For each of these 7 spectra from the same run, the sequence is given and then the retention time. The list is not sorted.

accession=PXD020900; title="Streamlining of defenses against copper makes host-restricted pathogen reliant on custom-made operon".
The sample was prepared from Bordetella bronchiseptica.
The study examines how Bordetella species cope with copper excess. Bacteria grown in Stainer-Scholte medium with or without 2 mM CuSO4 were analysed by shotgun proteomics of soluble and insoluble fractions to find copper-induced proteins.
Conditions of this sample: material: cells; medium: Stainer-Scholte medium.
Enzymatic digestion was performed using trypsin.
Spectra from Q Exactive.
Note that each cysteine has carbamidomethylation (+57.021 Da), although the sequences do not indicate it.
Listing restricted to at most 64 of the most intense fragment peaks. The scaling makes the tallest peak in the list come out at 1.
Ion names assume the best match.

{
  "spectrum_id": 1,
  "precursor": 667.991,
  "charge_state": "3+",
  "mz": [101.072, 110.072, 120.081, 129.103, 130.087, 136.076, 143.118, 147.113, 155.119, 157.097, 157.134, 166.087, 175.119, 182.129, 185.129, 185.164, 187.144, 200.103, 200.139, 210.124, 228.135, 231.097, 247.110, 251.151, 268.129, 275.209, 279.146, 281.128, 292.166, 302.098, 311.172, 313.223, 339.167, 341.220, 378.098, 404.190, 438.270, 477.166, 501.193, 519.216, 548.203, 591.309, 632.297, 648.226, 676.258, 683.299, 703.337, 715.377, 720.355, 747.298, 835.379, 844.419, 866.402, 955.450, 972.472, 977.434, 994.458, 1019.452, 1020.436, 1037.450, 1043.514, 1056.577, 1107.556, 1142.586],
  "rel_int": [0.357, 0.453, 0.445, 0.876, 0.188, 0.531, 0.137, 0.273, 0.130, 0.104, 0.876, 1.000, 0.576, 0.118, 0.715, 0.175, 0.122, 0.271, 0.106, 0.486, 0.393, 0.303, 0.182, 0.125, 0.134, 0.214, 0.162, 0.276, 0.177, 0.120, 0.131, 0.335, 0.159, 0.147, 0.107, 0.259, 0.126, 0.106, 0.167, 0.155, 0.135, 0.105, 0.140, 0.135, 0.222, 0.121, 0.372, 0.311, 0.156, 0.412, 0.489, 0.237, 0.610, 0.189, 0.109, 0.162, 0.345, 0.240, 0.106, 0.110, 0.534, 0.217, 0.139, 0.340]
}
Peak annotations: y1 147.113, y2 275.209, y3 438.270, y6 715.377, y7 844.419, y8 972.472, y9 1043.514, y10 1142.586, b2 247.110, b4 477.166, b5 548.203, b6 676.258, b7 747.298, y1-H2O 129.103, y1-NH3 130.087, y8-NH3 955.450, b7-CH4SO 683.299, int(DDA) 302.098, int(M(ox)DD) 378.098, Q immonium 101.072, Y immonium 136.076
Best match: VM(ox)DDAQAIVAQEGGYYKK
Reliability: 99%
Alternatives: none close
Recorded at 117.3 min

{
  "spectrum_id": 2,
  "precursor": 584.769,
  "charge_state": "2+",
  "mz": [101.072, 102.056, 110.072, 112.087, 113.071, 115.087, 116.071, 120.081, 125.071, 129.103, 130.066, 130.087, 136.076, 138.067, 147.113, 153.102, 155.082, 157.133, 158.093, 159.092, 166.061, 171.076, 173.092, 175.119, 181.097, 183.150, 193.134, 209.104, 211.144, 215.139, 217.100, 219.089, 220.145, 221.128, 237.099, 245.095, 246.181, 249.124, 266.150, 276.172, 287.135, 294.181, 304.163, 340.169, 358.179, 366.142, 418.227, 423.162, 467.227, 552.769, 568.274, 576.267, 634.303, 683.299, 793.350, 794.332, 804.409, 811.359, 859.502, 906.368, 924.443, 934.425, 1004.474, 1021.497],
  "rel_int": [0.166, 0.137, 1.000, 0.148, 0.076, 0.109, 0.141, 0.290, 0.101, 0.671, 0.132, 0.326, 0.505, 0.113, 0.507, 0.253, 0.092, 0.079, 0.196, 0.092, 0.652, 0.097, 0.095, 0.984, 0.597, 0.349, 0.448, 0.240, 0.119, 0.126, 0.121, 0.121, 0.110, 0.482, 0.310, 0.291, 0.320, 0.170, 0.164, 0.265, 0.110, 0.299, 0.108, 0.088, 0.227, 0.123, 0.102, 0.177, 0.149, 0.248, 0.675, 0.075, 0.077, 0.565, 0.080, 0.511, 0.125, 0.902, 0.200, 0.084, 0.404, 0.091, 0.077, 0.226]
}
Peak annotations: y1 175.119, y2 304.163, y3 467.227, y4 568.274, y5 683.299, y6 811.359, y7 924.443, y8 1021.497, b2 245.095, b3 358.179, y1-NH3 158.093, y2-NH3 287.135, y6-H2O 793.350, y6-NH3 794.332, y8-NH3 1004.474, b2-CH4SO 181.097, b3-CH4SO 294.181, b3-H2O 340.169, a2 217.100, p-CH4SO(2+) 552.769, Q immonium 101.072, E immonium 102.056, R-NH3 immonium 112.087, Y immonium 136.076
Best match: M(ox)PLQDTYER
Reliability: 99%
Alternatives: none close
Recorded at 66.0 min

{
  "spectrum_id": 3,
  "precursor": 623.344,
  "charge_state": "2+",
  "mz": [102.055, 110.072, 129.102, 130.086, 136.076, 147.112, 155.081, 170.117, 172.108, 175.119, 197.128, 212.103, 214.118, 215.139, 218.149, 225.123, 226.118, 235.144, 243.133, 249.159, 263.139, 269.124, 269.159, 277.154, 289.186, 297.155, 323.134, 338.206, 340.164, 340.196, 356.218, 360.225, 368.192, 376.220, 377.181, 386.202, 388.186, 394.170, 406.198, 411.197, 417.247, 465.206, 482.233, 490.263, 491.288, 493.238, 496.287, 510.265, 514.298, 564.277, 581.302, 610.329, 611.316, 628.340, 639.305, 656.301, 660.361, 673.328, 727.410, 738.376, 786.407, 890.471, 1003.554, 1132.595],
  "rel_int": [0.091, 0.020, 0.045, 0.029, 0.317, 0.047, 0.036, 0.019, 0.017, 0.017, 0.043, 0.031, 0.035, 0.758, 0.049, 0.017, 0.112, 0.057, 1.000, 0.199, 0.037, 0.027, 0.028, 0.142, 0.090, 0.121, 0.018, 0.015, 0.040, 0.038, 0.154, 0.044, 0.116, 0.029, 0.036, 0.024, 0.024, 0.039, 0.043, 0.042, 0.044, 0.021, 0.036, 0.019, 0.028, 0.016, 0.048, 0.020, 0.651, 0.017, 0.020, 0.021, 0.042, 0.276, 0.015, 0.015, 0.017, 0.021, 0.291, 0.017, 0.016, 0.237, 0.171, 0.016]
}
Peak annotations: y1 147.112, y2 218.149, y3 289.186, y4 360.225, y5 417.247, y6 514.298, y7 628.340, y8 727.410, y9 890.471, y10 1003.554, y11 1132.595, b2 243.133, b3 356.218, y1-H2O 129.102, y1-NH3 130.086, y7-NH3 611.316, b2-H2O 225.123, b3-H2O 338.206, a2 215.139, int(PG) 155.081, int(NP) 212.103, int(VN) 214.118, int(PGA) 226.118, int(YV-CO) 235.144, int(LY-CO) 249.159, int(YV) 263.139, int(NPG) 269.124, int(LY) 277.154, int(PGAA) 297.155, int(NPGA) 340.164, int(VNPG) 368.192, int(LYV) 376.220, int(YVN) 377.181, int(ELY-H2O) 388.186, int(ELY) 406.198, int(LYVN) 490.263, E immonium 102.055, Y immonium 136.076
Best match: LELYVNPGAAAK
Reliability: 99%
Alternatives: none close
Recorded at 135.5 min

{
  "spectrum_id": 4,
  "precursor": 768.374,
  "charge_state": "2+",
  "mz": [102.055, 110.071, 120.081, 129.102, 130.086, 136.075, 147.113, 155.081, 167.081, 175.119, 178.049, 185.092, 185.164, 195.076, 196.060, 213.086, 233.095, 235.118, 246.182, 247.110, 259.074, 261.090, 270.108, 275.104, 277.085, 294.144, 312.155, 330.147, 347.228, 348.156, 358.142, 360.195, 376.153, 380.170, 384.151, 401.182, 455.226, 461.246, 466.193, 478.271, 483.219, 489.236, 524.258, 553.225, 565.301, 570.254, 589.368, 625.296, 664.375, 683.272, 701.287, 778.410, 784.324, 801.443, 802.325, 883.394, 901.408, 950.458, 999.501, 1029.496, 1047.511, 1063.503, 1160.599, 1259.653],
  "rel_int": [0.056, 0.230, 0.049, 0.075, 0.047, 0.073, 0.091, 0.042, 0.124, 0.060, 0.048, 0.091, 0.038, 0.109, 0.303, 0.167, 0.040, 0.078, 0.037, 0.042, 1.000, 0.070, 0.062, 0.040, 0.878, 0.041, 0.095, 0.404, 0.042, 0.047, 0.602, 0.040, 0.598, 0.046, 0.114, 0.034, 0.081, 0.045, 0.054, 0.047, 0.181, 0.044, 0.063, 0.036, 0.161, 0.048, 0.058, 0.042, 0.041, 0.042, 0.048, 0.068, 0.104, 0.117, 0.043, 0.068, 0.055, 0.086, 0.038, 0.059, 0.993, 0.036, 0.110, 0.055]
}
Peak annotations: y1 147.113, y2 246.182, y3 347.228, y4 478.271, y5 565.301, y6 664.375, y7 778.410, y9 950.458, y10 1047.511, y10(2+) 524.258, y11 1160.599, y12 1259.653, b2 277.085, b3 376.153, b4 489.236, y1-H2O 129.102, y1-NH3 130.086, y4-NH3 461.246, y10-H2O 1029.496, b2-CH4SO 213.086, b2-H2O 259.074, b3-CH4SO 312.155, b3-H2O 358.142, b6-H2O 625.296, a1 102.055, a3 348.156, int(PG) 155.081, int(MT) 233.095, int(M(ox)V) 247.110, int(PGD) 270.108, int(M(ox)VL) 360.195, int(PGDN) 384.151, int(PGDNV) 483.219, int(PGDNVS) 570.254
Best match: EM(ox)VLPGDNVSMTVK
Reliability: 99%
Alternatives: none close
Recorded at 137.4 min

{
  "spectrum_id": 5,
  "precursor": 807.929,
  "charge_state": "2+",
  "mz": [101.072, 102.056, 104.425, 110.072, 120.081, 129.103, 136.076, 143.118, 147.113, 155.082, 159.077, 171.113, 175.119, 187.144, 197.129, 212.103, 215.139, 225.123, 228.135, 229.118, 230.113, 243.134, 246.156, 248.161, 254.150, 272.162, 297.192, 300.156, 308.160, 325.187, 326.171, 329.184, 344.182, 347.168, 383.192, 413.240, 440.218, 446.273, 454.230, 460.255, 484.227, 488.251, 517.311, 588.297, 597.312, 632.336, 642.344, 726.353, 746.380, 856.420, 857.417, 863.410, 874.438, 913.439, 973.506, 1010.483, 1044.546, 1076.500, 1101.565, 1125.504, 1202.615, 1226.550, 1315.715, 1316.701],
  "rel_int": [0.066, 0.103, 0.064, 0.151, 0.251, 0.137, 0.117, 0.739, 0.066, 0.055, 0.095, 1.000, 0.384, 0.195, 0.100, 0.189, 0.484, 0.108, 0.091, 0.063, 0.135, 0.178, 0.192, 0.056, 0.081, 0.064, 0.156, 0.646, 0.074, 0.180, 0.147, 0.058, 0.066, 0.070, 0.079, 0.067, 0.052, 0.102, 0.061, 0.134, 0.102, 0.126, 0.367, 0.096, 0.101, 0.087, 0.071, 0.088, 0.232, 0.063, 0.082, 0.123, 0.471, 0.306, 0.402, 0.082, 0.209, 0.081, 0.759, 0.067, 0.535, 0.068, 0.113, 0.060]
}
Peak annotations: y1 175.119, y2 246.156, y4 446.273, y5 517.311, y6 632.336, y7 746.380, y8 874.438, y9 973.506, y10 1044.546, y11 1101.565, y12 1202.615, b2 171.113, b3 300.156, b4 413.240, b7 642.344, y8-H2O 856.420, y8-NH3 857.417, a2 143.118, a3 272.162, int(TG) 159.077, int(LT-CO) 187.144, int(LT-H2O) 197.129, int(TGA-H2O) 212.103, int(LT) 215.139, int(EL-H2O) 225.123, int(VQ) 228.135, int(VE) 229.118, int(TGA) 230.113, int(EL) 243.134, int(ELT-H2O) 326.171, int(TGAV) 329.184, int(ELT) 344.182, Q immonium 101.072, E immonium 102.056
Best match: AVELTGAVQNDATVAR
Reliability: 99%
Alternatives: none close
Recorded at 120.3 min

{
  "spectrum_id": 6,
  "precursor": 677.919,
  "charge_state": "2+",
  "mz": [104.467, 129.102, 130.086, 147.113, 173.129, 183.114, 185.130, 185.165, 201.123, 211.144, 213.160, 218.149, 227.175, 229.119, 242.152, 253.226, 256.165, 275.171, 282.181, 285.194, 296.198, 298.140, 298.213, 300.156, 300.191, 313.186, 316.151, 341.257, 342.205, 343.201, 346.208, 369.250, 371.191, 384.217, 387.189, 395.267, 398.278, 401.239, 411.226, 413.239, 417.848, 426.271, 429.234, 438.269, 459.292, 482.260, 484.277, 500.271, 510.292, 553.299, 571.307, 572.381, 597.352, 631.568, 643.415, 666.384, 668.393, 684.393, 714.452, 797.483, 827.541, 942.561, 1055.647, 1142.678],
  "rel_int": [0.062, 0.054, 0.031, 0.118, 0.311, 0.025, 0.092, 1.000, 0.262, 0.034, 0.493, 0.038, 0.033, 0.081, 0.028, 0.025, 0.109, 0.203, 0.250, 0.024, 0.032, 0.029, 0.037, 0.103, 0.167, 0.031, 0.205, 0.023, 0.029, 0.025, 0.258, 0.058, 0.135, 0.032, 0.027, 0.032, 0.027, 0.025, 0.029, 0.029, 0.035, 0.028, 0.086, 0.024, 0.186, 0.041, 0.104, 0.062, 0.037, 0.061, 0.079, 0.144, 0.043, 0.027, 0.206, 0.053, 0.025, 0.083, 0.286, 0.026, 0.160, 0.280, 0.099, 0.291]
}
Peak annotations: y1 147.113, y2 218.149, y3 275.171, y4 346.208, y5 459.292, y6 572.381, y7 643.415, y8 714.452, y9 827.541, y10 942.561, y11 1055.647, y12 1142.678, b2 213.160, b3 300.191, y1-H2O 129.102, y1-NH3 130.086, y2-NH3 201.123, b3-H2O 282.181, b4-H2O 395.267, b5-H2O 510.292, a2 185.165, int(LA) 185.130, int(LL) 227.175, int(LD) 229.119, int(LAG) 242.152, int(LAA) 256.165, int(SLD-H2O) 298.140, int(ALL) 298.213, int(DLA) 300.156, int(LAGA) 313.186, int(SLD) 316.151, int(LDL) 342.205, int(LAAL) 369.250, int(DLAA) 371.191, int(LDLA) 413.239, int(LSLD) 429.234
Best match: VLSLDLAALLAGAK
Reliability: 99%
Alternatives: none close
Recorded at 188.7 min

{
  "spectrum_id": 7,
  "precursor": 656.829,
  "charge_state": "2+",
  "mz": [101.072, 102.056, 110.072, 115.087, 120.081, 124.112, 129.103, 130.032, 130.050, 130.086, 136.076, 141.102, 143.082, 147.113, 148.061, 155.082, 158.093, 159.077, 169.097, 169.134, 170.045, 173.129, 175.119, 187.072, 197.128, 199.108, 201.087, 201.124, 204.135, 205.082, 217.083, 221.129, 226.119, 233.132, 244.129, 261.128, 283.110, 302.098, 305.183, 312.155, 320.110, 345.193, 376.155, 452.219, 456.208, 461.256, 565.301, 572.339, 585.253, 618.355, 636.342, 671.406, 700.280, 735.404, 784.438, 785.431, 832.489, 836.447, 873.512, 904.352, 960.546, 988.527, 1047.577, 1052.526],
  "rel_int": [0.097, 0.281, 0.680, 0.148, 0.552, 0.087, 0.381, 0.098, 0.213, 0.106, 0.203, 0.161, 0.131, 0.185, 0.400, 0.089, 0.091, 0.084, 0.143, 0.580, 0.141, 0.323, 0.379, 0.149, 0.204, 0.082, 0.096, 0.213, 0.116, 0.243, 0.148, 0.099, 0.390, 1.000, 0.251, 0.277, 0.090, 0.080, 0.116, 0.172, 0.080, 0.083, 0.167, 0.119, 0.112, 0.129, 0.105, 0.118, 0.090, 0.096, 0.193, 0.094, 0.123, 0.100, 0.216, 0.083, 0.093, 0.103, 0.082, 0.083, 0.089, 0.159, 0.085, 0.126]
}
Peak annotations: y1 147.113, y3 305.183, y4 452.219, y5 565.301, y6 636.342, y7 735.404, y8 836.447, y10 1052.526, b2 261.128, b3 376.155, y1-H2O 129.103, y1-NH3 130.086, y2-NH3 201.124, y6-CH4SO 572.339, y7-CH4SO 671.406, y9-CH4SO 873.512, y10-CH4SO 988.527, b2-CH4SO 197.128, b3-CH4SO 312.155, a2 233.132
Best match: M(ox)LDTTVALM(ox)SAK
Reliability: 99%
Alternatives: none close
Recorded at 110.4 min